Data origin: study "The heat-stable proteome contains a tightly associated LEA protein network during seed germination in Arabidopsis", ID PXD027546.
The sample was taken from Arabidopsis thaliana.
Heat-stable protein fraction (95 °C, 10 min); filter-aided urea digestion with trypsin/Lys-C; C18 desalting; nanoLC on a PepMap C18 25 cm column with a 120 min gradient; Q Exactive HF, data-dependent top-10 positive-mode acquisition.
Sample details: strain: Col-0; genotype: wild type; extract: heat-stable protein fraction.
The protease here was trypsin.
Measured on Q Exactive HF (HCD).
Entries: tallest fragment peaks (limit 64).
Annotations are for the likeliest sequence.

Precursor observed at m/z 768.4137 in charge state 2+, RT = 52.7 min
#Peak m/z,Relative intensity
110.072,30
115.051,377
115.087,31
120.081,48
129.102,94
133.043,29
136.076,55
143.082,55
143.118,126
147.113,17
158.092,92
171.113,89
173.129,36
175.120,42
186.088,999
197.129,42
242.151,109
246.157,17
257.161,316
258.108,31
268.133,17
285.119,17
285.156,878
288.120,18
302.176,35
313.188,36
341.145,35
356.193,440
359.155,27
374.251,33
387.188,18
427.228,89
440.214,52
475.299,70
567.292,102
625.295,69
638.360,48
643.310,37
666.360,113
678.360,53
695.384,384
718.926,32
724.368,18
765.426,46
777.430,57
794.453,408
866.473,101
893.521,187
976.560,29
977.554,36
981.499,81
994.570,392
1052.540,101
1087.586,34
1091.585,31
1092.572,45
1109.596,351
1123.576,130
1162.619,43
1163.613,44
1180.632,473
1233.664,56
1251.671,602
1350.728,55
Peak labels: 147.113 -> y1 +K; 374.251 -> y3 +AR; 475.299 -> y4 +T; 638.360 -> y5 +Y; 695.384 -> y6 +G; 794.453 -> y7 +V; 893.521 -> y8 +V; 994.570 -> y9 +T; 1109.596 -> y10 +D; 1180.632 -> y11 +A; 1251.671 -> y12 +A; 1350.728 -> y13 +V; 115.051 -> b1 +[Carbamyl]-A; 186.088 -> b2 +A; 285.156 -> b3 +V; 356.193 -> b4 +A; 427.228 -> b5 +A; 643.310 -> b7 +DT; 129.102 -> y1-18; 678.360 -> y6-17; 777.430 -> y7-17; 976.560 -> y9-18; 1091.585 -> y10-18; 1092.572 -> y10-17; 1162.619 -> y11-18; 1163.613 -> y11-17; 1233.664 -> y12-18; 625.295 -> b7-18; 724.368 -> b8-18; 158.092 -> a2; 257.161 -> a3; 115.087 -> internal-AA-28; 143.082 -> internal-AA; 143.118 -> internal-AV-28; 171.113 -> internal-AV; 242.151 -> internal-AVA; 258.108 -> internal-AAD; 288.120 -> internal-ADT; 313.188 -> internal-AVAA; 359.155 -> internal-AADT; 387.188 -> internal-ADTV; 136.076 -> immonium Y; 977.554 -> y9-18 13C
Leading candidate: [Carbamyl]-AAVAADTVVGYTARK 0.90
Modified residues: carbamylation on the N-terminus | Calculated mass: 1534.8104 Da | Share of listed intensity explained: 87% | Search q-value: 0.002 | Order not fixed by the main ion series: A13-R14